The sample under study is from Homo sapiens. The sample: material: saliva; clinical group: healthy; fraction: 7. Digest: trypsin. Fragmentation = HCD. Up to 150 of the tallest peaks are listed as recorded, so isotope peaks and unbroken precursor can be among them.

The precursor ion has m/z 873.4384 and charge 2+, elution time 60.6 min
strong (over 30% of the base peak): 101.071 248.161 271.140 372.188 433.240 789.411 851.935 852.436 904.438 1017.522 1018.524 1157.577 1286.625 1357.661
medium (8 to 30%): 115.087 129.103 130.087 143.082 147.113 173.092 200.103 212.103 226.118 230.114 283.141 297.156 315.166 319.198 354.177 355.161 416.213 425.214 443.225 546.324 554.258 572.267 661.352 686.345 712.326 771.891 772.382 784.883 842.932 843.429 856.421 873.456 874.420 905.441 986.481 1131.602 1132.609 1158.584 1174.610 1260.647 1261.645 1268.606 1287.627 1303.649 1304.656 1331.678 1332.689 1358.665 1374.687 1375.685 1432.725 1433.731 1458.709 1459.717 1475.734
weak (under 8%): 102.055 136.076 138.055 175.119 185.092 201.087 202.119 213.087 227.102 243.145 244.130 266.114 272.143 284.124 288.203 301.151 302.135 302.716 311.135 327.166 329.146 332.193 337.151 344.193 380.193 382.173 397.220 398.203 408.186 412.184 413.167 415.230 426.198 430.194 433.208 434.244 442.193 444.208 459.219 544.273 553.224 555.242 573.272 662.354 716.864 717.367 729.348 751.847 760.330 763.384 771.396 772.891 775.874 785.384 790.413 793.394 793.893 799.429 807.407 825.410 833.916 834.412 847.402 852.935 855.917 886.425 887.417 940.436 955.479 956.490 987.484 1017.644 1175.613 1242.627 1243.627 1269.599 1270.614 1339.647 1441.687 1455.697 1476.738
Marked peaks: 1017.522 (y9), 904.438 (y8), 101.071 (Imm-Q), 433.240 (y4), 1286.625 (y11-NH3), 271.140 (b3), 1018.524 (y9 13C), 248.161 (y2), 1157.577 (y10-NH3), 789.411 (y7), 372.188 (b4), 1357.661 (y12-NH3), 143.082 (b2), 905.441 (y8 13C), 425.214 (b5-H2O), 443.225 (b5), 1458.709 (y13-NH3), 546.324 (y5), 661.352 (y6), 354.177 (b4-H2O), 1287.627 (y11-NH3 13C), 147.113 (y1), 572.267 (b6), 1303.649 (y11), 772.382 (y7-NH3), 1174.610 (y10), 319.198 (y3), 115.087 (a2), 1374.687 (y12), 1475.734 (y13), 554.258 (b6-H2O), 1358.665 (y12-NH3 13C), 1158.584 (y10-NH3 13C), 1304.656 (y11 13C), 129.103 (y1-H2O), 230.114 (QT internal), 283.141 (AQT-H2O internal), 1459.717 (y13-NH3 13C), 130.087 (y1-NH3), 212.103 (QT-H2O internal), 200.103 (AQ internal), 355.161 (b4-NH3), 416.213 (y4-NH3), 1375.685 (y12 13C), 173.092 (TA internal), 712.326 (b7-NH3), 202.119 (QT-CO internal), 201.087 (AE internal), 825.410 (b8-NH3), 301.151 (AQT internal), 426.198 (b5-NH3), 793.394 (y14-H2O^2), 434.244 (y4 13C), 415.230 (y4-H2O), 790.413 (y7 13C), 102.055 (Imm-E), 887.417 (y8-NH3), 302.135 (TAE internal), 793.893 (y14-H2O^2 13C), 1175.613 (y10 13C), 886.425 (y8-H2O), 1476.738 (y13 13C), 243.145 (a3), 284.124 (TAE-H2O internal), 344.193 (a4), 444.208 (y8-NH3^2), 544.273 (a6), 729.348 (b7), 459.219 (TAER[Deamidated] internal), 430.194 (QTAE internal), 272.143 (b3 13C), 555.242 (b6-NH3), 662.354 (y6 13C), 573.272 (b6 13C), 940.436 (b9-NH3), 771.396 (y7-H2O)
Proposed peptide: AAQTAER[Deamidated]LDQDINATK
How sure: very strong
Next best: -
Modified residues: citrullination on R7
Chemical formula: C71H120N22O29
Calculated monoisotopic mass: 1744.8592 Da
Cleavages seen: 14 of 15
Order not shown by the fragments: none